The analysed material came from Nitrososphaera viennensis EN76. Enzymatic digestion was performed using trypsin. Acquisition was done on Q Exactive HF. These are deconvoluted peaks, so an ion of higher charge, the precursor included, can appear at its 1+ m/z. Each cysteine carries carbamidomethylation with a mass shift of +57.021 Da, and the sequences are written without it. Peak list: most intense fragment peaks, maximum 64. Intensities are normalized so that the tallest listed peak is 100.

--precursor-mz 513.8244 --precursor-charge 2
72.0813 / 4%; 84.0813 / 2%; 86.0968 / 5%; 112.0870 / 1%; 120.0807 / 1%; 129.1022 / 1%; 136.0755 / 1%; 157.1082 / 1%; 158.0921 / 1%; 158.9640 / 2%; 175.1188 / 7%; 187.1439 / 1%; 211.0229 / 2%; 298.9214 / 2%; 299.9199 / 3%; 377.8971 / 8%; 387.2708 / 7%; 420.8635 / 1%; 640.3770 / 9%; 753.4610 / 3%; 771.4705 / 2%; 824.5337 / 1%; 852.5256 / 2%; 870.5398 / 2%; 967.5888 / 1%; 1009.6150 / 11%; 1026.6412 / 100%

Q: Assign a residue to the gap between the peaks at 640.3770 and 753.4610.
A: The distance between the peaks is 113.0840, which fits the residue mass of leucine or isoleucine (L/I), 113.0841.

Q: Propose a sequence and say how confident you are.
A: RVVLGDLVR (99%)

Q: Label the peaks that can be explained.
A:
  72.0813 immonium V
  86.0968 immonium L/I
  112.0870 immonium R-NH3
  157.1082 y1-H2O
  158.0921 y1-NH3
  175.1188 y1
  387.2708 y3
  640.3770 b6
  753.4610 b7
  771.4705 y7
  824.5337 a8
  852.5256 b8
  870.5398 y8
  1026.6412 prec

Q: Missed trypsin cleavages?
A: The missed-cleavage count is 1, with no cut after R1.

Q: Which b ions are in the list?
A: b6, b7 and b8.